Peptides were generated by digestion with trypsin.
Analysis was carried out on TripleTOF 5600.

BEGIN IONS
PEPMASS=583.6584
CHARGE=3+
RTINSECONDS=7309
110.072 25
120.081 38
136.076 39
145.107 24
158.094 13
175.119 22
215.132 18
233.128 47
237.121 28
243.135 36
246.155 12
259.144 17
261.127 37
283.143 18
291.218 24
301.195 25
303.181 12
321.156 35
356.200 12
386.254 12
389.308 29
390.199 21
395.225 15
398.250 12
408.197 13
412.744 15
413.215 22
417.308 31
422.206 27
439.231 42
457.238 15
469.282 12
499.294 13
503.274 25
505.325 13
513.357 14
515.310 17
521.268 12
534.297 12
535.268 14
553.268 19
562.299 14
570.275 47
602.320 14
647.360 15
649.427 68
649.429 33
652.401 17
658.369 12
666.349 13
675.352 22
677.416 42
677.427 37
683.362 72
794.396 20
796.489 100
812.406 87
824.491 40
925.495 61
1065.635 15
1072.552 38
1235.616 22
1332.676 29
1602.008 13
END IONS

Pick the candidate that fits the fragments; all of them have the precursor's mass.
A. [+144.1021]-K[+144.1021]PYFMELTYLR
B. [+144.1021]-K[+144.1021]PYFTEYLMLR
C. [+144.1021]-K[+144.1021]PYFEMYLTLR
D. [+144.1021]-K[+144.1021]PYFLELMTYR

Which one? D, [+144.1021]-K[+144.1021]PYFLELMTYR.

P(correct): 0.99
Identified fragments: 175.119 -> y1, 439.231 -> y3, 570.275 -> y4, 683.362 -> y5, 812.406 -> y6, 925.495 -> y7, 1072.552 -> y8, 1235.616 -> y9, 1332.676 -> y10, 417.308 -> b1, 677.427 -> b3, 824.491 -> b4, 412.744 -> b4^2, 158.094 -> y1-NH3, 321.156 -> y2-NH3, 422.206 -> y3-NH3, 794.396 -> y6-H2O, 647.360 -> b8-NH3^2, 389.308 -> a1, 649.427 -> a3, 233.128 -> internal-PY-CO, 243.135 -> internal-LE, 261.127 -> internal-PY, 553.268 -> internal-YFLE, 120.081 -> Imm-F, 136.076 -> Imm-Y